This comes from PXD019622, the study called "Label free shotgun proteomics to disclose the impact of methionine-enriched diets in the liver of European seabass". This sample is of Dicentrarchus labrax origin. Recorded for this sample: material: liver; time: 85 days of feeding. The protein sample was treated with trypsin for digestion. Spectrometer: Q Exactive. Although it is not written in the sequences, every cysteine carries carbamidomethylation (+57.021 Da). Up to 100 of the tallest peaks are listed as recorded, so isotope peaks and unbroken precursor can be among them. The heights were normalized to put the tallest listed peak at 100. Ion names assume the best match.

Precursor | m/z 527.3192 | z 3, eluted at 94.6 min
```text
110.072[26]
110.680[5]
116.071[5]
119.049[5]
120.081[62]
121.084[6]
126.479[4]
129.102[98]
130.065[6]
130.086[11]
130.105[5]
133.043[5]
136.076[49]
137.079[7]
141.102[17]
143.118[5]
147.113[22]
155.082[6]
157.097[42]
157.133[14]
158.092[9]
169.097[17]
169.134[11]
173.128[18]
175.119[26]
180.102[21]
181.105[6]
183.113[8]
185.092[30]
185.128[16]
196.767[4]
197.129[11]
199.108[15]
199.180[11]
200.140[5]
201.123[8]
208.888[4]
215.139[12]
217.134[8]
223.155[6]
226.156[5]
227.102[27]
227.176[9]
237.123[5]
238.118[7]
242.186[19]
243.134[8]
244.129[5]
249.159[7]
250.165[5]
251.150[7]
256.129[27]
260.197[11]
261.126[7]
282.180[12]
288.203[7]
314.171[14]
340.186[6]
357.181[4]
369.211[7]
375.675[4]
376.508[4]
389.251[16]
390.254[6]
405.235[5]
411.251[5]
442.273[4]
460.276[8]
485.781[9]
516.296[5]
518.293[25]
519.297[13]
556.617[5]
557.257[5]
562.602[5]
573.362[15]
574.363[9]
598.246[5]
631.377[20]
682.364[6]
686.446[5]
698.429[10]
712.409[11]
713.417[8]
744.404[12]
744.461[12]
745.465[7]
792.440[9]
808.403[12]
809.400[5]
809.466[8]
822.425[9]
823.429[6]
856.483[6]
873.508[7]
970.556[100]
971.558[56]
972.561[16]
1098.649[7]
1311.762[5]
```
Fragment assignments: a2 = 157.10, y1-NH3 = 158.09, y1 = 175.12, b2 = 185.09, b3-H2O = 238.12, b3 = 256.13, internal PAL = 282.18, y2 = 288.20, internal PEL = 340.19, b4 = 369.21, y3 = 389.25, y3 iso1 = 390.25, y8²⁺ = 485.78, y4 = 518.29, y4 iso1 = 519.30, y5 = 631.38, y12²⁺ = 698.43, y6 = 744.46, y6 iso1 = 745.47, y7-NH3 = 856.48, y7 = 873.51, y8 = 970.56, y8 iso1 = 971.56, y8 iso2 = 972.56, y9 = 1098.65
Possible sequences: {"SPALLKPELLETIR": "99%"}
Formula: C72H126N18O21
Error: +0.8 ppm
Bonds covered: 12 of 13
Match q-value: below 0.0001
Residues whose order the peaks leave open: S1-P2